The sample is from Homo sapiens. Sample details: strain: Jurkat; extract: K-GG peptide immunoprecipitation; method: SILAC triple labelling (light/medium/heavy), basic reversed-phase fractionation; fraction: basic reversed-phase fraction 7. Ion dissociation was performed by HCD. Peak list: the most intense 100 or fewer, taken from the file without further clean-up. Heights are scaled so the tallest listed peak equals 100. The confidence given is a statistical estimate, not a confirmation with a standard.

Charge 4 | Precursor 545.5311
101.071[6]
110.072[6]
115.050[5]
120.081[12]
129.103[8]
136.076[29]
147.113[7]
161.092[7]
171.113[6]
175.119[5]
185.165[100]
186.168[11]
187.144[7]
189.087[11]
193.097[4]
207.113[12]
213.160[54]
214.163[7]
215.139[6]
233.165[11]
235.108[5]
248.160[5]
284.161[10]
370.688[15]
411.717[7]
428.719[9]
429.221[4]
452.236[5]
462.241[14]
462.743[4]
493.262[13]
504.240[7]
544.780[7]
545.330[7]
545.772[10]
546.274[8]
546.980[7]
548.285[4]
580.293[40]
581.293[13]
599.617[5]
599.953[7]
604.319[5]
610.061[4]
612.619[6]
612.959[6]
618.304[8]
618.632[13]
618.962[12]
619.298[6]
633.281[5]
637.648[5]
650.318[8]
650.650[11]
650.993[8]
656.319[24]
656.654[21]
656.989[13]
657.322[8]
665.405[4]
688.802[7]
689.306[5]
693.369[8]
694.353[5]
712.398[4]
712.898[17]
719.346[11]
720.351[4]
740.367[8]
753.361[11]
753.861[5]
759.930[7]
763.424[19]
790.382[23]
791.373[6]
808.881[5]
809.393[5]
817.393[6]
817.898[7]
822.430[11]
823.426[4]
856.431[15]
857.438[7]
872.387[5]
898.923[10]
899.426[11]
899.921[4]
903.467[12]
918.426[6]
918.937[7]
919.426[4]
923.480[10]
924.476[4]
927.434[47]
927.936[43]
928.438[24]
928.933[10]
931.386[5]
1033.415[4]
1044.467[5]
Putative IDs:
- IVIGYQSHADTATKSGSTTKN, 0.99
Molecular formula: C92H151N27O34
Calculated monoisotopic mass: 2178.0917 Da
Source protein: Eukaryotic translation initiation factor 4E (EIF4E, P06730)
Organism: Homo sapiens
Residues whose order the peaks leave open: I1-V2, S7-D10, T11-A12, K14-N21
Peak annotations: 822.43: y_8; 411.72: y_8++; 923.48: y_9; 462.24: y_9++; 548.29: y_11++; 753.36: y_15++; 817.39: y_16++; 898.92: y_17++; 599.62: y_17+++; 927.43: y_18++; 618.63: y_18+++; 656.32: y_19+++; 213.16: b_2; 115.05: y_1-H2O; 808.88: y_16-NH3++; 918.43: y_18-H2O++; 185.17: a_2; 161.09: internal-ST-CO; 171.11: internal-IG; 189.09: internal-ST; 101.07: imm(Q); 110.07: imm(H); 136.08: imm(Y); 186.17: a_2 iso1; 214.16: b_2 iso1; 462.74: y_9++ iso1; 599.95: y_17+++ iso1; 618.96: y_18+++ iso1; 619.30: y_18+++ iso2; 656.65: y_19+++ iso1; 656.99: y_19+++ iso2; 657.32: y_19+++ iso3; 753.86: y_15++ iso1; 817.90: y_16++ iso1; 823.43: y_8 iso1; 899.43: y_17++ iso1; 899.92: y_17++ iso2; 924.48: y_9 iso1; 927.94: y_18++ iso1; 928.44: y_18++ iso2; 928.93: y_18++ iso3